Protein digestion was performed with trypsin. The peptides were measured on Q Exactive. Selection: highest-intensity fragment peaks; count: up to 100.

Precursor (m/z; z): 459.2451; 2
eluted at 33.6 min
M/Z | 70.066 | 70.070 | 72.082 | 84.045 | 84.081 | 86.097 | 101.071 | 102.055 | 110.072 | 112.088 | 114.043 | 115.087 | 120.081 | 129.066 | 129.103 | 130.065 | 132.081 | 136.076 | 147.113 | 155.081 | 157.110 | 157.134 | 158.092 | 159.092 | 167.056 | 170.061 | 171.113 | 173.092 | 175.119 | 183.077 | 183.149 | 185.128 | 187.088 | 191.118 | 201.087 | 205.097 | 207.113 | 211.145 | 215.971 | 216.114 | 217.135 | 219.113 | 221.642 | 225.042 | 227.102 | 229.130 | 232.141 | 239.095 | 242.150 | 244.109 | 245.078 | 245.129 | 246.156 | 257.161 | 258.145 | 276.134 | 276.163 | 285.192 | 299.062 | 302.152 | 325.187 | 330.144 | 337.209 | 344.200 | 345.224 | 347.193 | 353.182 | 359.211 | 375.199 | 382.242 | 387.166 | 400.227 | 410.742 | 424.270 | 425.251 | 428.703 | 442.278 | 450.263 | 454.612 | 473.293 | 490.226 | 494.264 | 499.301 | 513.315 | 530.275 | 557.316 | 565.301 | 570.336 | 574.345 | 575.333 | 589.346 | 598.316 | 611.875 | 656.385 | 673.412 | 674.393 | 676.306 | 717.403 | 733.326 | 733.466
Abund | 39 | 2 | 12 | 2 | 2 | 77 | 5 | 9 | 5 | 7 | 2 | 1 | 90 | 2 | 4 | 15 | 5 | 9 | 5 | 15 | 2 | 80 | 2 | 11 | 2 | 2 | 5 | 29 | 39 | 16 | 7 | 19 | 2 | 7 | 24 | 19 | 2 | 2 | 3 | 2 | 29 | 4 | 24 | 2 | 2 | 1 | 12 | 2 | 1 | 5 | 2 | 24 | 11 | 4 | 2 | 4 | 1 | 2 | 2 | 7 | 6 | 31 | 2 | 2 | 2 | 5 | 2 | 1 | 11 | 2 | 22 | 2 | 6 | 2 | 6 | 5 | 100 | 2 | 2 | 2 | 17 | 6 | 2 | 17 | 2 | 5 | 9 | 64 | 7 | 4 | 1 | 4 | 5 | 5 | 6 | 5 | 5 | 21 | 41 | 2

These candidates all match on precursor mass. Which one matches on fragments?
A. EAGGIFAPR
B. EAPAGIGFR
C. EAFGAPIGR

Selected: C, EAFGAPIGR. Compare the matched b and y ions: 4 for A, 4 for B and 10 for C.

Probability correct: 0.99
Ions assigned: 175.119 is y1; 232.141 is y2; 345.224 is y3; 442.278 is y4; 221.642 is y4++; 513.315 is y5; 257.161 is y5++; 570.336 is y6; 717.403 is y7; 201.087 is b2; 157.110 is y1-H2O; 158.092 is y1-NH3; 424.270 is y4-H2O; 425.251 is y4-NH3; 183.077 is b2-H2O; 330.144 is b3-H2O; 387.166 is b4-H2O; 102.055 is a1; 173.092 is a2; 101.071 is internal-GA-CO; 129.066 is internal-GA; 171.113 is internal-IG; 183.149 is internal-PI-CO; 191.118 is internal-AF-CO; 205.097 is internal-FG; 211.145 is internal-PI; 219.113 is internal-AF; 276.134 is internal-AFG; 70.066 is imm(P); 84.045 is imm(E-H2O); 86.097 is imm(L/I); 112.088 is imm(R-NH3); 120.081 is imm(F)
Probably mixed in: ALGWDEAR, charge 2, m/z 459.23; its peaks: 185.128 is b2; 242.150 is b3; 246.156 is y2; 375.199 is y3; 490.226 is y4; 676.306 is y5; 733.326 is y6